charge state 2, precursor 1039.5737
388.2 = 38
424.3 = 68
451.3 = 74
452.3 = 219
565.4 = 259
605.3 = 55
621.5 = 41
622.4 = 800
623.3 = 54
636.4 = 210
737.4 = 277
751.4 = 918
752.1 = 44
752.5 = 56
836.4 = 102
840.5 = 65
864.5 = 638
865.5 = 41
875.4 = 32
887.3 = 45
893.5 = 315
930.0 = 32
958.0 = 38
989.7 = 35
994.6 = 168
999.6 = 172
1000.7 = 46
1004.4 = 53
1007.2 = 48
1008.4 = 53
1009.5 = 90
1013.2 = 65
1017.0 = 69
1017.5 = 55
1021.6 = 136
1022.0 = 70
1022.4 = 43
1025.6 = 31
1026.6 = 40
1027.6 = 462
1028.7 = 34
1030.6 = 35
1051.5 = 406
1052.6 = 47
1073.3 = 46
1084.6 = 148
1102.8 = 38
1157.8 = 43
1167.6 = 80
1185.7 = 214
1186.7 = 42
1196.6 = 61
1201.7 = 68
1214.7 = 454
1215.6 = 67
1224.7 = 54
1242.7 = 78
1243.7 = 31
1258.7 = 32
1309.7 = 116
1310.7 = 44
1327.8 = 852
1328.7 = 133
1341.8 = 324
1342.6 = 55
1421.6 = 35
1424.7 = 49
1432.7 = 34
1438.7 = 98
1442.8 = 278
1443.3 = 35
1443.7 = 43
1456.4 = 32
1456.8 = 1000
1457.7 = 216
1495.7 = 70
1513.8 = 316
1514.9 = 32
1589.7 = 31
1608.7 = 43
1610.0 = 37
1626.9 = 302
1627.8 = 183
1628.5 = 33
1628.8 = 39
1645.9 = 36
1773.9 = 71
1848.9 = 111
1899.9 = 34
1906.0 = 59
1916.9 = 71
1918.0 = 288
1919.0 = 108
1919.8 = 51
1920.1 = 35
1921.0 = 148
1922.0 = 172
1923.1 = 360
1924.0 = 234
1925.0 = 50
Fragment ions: 424.3: a1; 451.3: y1; 452.3: b1; 565.4: y2 or b2; 605.3: y3-NH3; 622.4: y3; 623.3: y3 iso1; 636.4: b3; 737.4: y4; 751.4: b4; 836.4: y5; 864.5: b5; 865.5: b5 iso1; 875.4: y6-H2O; 893.5: y6; 994.6: y7; 999.6: a6; 1009.5: b6-H2O; 1027.6: b6; 1028.7: b6 iso1; 1030.6: parent-H2O++; 1051.5: y8; 1052.6: y8 iso1; 1084.6: b7; 1167.6: b8-H2O; 1185.7: b8; 1186.7: b8 iso1; 1196.6: y9-H2O; 1214.7: y9; 1215.6: y9 iso1; 1224.7: b9-H2O; 1242.7: b9; 1243.7: b9 iso1; 1309.7: y10-H2O; 1327.8: y10; 1328.7: y10 iso1; 1341.8: b10; 1342.6: b10 iso1; 1424.7: y11-H2O; 1438.7: b11-H2O; 1442.8: y11; 1456.8: b11; 1457.7: b11 iso1; 1513.8: y12; 1514.9: y12 iso1; 1626.9: y13
Possible peptides:
#1 (+304.21)-FLADLYGTGVDGNK(+304.21)	0.99
Elemental formula: C82[13C]14H150N18[15N]4O28
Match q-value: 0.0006
Observed mass: 2077.133 Da

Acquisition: Organism(s): Streptomyces formicae. Conditions of this sample: material: whole-cell biomass; medium: SFM agar; time: 5 days growth. Protein digestion was performed with trypsin. Mass spectrometer: Orbitrap Eclipse. Fragmentation method: CID. Expect fragment mass errors of up to 0.5 m/z.